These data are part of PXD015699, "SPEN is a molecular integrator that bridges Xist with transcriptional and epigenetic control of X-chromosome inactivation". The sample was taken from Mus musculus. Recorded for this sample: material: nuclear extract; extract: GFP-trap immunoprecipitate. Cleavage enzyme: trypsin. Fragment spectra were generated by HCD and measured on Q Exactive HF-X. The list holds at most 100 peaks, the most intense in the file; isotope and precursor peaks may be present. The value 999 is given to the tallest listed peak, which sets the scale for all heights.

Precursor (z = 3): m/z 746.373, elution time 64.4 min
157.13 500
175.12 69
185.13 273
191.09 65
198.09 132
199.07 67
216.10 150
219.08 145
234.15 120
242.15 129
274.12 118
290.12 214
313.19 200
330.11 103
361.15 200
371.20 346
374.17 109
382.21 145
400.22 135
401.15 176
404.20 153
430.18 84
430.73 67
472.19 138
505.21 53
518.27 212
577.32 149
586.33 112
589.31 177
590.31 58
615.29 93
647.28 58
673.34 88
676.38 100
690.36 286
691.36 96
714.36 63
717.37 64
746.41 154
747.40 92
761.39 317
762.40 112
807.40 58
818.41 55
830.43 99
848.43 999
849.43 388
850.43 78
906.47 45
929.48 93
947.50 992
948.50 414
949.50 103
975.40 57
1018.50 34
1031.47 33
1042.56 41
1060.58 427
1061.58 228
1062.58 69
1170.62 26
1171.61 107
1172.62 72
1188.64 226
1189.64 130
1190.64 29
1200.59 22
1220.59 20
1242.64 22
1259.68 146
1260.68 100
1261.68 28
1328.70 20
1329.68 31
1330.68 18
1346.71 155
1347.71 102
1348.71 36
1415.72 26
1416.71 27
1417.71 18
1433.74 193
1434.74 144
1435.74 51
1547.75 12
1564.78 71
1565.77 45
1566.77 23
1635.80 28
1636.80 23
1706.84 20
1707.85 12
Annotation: 234.15 -> y2; 371.20 -> y3; 518.27 -> y4; 589.31 -> y5; 690.36 -> y6; 761.39 -> y7; 848.43 -> y8; 947.50 -> y9; 1060.58 -> y10; 1188.64 -> y11; 1259.68 -> y12; 1346.71 -> y13; 1433.74 -> y14; 717.37 -> y14++; 1564.78 -> y15; 1635.80 -> y16; 818.41 -> y16++; 1706.84 -> y17; 185.13 -> b2; 313.19 -> b3; 400.22 -> b4; 673.34 -> b7; 1547.75 -> b16; 929.48 -> y9-H2O; 1042.56 -> y10-H2O; 1170.62 -> y11-H2O; 1171.61 -> y11-NH3; 1242.64 -> y12-NH3; 1328.70 -> y13-H2O; 1329.68 -> y13-NH3; 1415.72 -> y14-H2O; 1416.71 -> y14-NH3; 382.21 -> b4-H2O; 1031.47 -> b11-H2O; 157.13 -> a2; 191.09 -> int(SM-CO); 198.09 -> int(QS-H2O); 216.10 -> int(QS); 219.08 -> int(SM); 242.15 -> int(LQ); 274.12 -> int(MAA); 290.12 -> int(SMA); 361.15 -> int(SMAA); 374.17 -> int(SSAQ); 590.31 -> y5 M+1; 691.36 -> y6 M+1; 762.40 -> y7 M+1; 849.43 -> y8 M+1; 850.43 -> y8 M+2; 948.50 -> y9 M+1; 949.50 -> y9 M+2; 1061.58 -> y10 M+1; 1062.58 -> y10 M+2; 1172.62 -> y11-NH3 M+1; 1189.64 -> y11 M+1; 1190.64 -> y11 M+2; 1260.68 -> y12 M+1; 1261.68 -> y12 M+2; 1330.68 -> y13-NH3 M+1; 1347.71 -> y13 M+1; 1348.71 -> y13 M+2; 1417.71 -> y14-NH3 M+1; 1434.74 -> y14 M+1; 1435.74 -> y14 M+2; 1565.77 -> y15 M+1; 1566.77 -> y15 M+2; 1636.80 -> y16 M+1; 1707.85 -> y17 M+1
Potential peptides:
  ALQSMAAMSSAQIVSATAFHSK: firm, 99%
PTMs: none | Chemical formula: C95H157N27O31S2 | Protein: Transcriptional enhancer factor TEF-3 (Tead4, Q62296) | Position in protein: 119-140 | Measured neutral mass: 2236.097 Da | Order not shown by the fragments: A1-L2, S21-K22